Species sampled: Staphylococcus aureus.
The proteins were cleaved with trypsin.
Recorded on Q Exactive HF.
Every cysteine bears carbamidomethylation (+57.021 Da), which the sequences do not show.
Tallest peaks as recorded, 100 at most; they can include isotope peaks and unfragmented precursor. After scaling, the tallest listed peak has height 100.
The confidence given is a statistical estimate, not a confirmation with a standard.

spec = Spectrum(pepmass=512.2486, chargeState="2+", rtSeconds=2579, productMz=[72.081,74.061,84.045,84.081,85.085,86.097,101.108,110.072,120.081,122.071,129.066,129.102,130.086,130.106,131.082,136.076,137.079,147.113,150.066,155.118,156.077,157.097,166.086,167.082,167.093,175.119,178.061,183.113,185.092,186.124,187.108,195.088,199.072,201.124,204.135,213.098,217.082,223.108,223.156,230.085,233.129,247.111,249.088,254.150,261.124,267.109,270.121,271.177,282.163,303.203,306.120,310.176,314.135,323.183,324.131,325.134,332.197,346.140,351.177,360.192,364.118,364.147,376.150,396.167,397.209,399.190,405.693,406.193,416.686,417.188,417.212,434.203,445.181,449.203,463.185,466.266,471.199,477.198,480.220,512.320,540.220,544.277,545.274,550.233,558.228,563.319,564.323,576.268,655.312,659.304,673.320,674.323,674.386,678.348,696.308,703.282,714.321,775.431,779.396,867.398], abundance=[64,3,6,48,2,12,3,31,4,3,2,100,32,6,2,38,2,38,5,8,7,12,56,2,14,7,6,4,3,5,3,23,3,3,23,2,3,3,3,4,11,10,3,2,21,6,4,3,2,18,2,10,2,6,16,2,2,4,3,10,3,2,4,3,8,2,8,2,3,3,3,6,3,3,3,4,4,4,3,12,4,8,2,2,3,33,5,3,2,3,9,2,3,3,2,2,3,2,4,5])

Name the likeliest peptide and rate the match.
{"GVGHEFSYK": 0.99}

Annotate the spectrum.
147.113 [y1]; 310.176 [y2]; 397.209 [y3]; 544.277 [y4]; 673.320 [y5]; 405.693 [y6 2+]; 867.398 [y7]; 434.203 [y7 2+]; 157.097 [b2]; 351.177 [b4]; 480.220 [b5]; 714.321 [b7]; 130.086 [y1-NH3]; 655.312 [y5-H2O]; 696.308 [b7-H2O]; 129.102 [a2]; 186.124 [a3]; 323.183 [a4]; 167.093 [internal-GH-CO]; 195.088 [internal-GH]; 267.109 [internal-HE]; 306.120 [internal-GHE-H2O]; 324.131 [internal-GHE]; 346.140 [internal-EFS-H2O]; 364.147 [internal-EFS]; 471.199 [internal-GHEF]; 72.081 [imm. V]; 84.045 [imm. E-H2O]; 84.081 [imm. K-NH3]; 101.108 [imm. K]; 110.072 [imm. H]; 120.081 [imm. F]; 136.076 [imm. Y]; 85.085 [imm. K-NH3 M+1]; 130.106 [a2 M+1]; 137.079 [imm. Y M+1]; 325.134 [internal-GHE M+1]; 406.193 [y6 2+ M+1]; 674.323 [y5 M+1]

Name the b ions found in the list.
b2, b4, b5 and b7.